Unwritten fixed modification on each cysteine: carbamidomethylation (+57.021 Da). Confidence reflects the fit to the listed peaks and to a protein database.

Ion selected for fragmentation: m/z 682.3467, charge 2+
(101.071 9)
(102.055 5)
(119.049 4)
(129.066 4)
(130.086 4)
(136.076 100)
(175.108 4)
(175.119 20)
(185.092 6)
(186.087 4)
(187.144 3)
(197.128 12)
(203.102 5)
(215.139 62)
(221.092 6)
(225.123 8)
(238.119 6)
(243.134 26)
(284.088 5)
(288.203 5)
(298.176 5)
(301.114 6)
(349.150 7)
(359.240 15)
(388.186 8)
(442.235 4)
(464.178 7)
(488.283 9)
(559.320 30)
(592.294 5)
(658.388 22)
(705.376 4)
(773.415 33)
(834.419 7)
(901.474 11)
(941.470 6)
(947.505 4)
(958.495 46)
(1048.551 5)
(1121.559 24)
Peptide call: ELYGQDVAEAIR [very high, 99%]
Modifications: none
Elemental formula: C59H94N16O21
Error: +0.7 ppm
Cleavages seen: 10 of 11
Protein match: Triosephosphate isomerase (tpiA, A3DBQ1)
Position in protein: 196-207
Organism: Acetivibrio thermocellus
Neutral mass: 1362.679 Da
Ions assigned:
(101.071 9) (Q immonium)
(102.055 5) (a1)
(119.049 4) (unassigned)
(129.066 4) (unassigned)
(130.086 4) (unassigned)
(136.076 100) (Y immonium)
(175.108 4) (unassigned)
(175.119 20) (y1)
(185.092 6) (unassigned)
(186.087 4) (internal-GQ)
(187.144 3) (unassigned)
(197.128 12) (unassigned)
(203.102 5) (unassigned)
(215.139 62) (a2)
(221.092 6) (internal-YG)
(225.123 8) (b2-H2O)
(238.119 6) (unassigned)
(243.134 26) (b2)
(284.088 5) (unassigned)
(288.203 5) (y2)
(298.176 5) (unassigned)
(301.114 6) (internal-GQD)
(349.150 7) (internal-YGQ)
(359.240 15) (y3)
(388.186 8) (b3-H2O)
(442.235 4) (y8-H2O 2+)
(464.178 7) (internal-YGQD)
(488.283 9) (y4)
(559.320 30) (y5)
(592.294 5) (unassigned)
(658.388 22) (y6)
(705.376 4) (unassigned)
(773.415 33) (y7)
(834.419 7) (unassigned)
(901.474 11) (y8)
(941.470 6) (y9-NH3)
(947.505 4) (unassigned)
(958.495 46) (y9)
(1048.551 5) (unassigned)
(1121.559 24) (y10)
Likely co-fragmented peptide: TTLTIEISGSVDK, 2+, precursor 682.37. Ions: 203.102 (b2), 592.294 (y6), 705.376 (y7), 834.419 (y8), 947.505 (y9), 1048.551 (y10)

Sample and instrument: The peptides come from proteins digested with trypsin. Fragment spectra were generated by HCD and measured on Q Exactive.